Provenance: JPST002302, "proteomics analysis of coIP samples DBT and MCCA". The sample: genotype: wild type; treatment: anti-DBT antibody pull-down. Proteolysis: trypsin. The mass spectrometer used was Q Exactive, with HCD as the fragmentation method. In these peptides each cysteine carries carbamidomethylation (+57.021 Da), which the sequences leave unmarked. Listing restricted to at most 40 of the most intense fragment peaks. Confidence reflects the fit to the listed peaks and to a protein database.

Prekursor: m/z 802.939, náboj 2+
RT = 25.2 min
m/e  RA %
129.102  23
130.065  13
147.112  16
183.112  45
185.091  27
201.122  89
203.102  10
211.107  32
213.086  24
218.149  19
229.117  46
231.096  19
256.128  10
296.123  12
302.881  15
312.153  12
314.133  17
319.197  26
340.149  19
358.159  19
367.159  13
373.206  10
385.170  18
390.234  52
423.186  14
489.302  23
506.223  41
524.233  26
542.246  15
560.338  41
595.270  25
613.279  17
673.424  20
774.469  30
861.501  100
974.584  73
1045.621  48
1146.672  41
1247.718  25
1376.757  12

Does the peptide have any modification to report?
No, none.

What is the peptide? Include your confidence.
- EVETTALSTIAVATAK | 99%

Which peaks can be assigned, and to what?
129.102 y1-18, 147.112 y1, 185.091 internal-TT-18, 201.122 a2, 203.102 internal-TT, 211.107 b2-18, 213.086 internal-ET-18, 218.149 y2, 229.117 b2, 231.096 internal-ET, 319.197 y3, 340.149 b3-18, 358.159 b3, 373.206 y4-17, 390.234 y4, 489.302 y5, 542.246 b5-18, 560.338 y6, 613.279 b6-18, 673.424 y7, 774.469 y8, 861.501 y9, 974.584 y10, 1045.621 y11, 1146.672 y12, 1247.718 y13, 1376.757 y14

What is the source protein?
Titin (Ttn, A2ASS6), residues 651 to 666.

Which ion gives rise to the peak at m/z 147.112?
The signal at m/z 147.112 is annotated y1: the last residue (K), charge 1+.